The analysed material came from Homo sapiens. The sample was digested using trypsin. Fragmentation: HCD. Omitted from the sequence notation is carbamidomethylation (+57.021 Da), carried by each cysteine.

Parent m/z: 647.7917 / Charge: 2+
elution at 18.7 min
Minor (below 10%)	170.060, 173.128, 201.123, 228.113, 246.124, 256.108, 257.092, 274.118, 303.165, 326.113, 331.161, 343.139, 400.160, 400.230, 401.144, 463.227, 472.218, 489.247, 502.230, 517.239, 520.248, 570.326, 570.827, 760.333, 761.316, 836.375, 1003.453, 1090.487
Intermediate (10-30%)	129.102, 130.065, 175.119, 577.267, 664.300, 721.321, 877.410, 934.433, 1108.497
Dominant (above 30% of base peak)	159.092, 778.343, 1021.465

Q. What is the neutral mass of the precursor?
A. 1293.569 Da, from (m/z − 1.00728) × 2.

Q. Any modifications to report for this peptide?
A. No reportable modification.

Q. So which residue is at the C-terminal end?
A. Arginine [R].

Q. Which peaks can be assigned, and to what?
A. {"y1": 175.12, "y5": 463.23, "y6": 520.25, "y7": 577.27, "y8": 664.30, "y9": 721.32, "y10": 778.34, "y11": 877.41, "y12": 934.43, "y13": 1021.47, "y14": 1108.50, "b2": 274.12, "b5": 517.24, "y10-H2O": 760.33, "y10-NH3": 761.32, "y13-H2O": 1003.45, "y14-H2O": 1090.49, "b2-H2O": 256.11, "b3-H2O": 343.14, "b4-H2O": 400.16, "a2": 246.12, "a5": 489.25, "int(SSGV)": 331.16, "imm W": 159.09}

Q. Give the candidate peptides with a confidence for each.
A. WSSGVGGSGGGSSGR - 99%

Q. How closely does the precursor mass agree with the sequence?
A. Calculated m/z: 647.7922; error: -0.7 ppm.

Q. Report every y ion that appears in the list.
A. y1, y5, y6, y7, y8, y9, y10, y11, y12, y13 and y14.

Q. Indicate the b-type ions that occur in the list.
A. b2 and b5.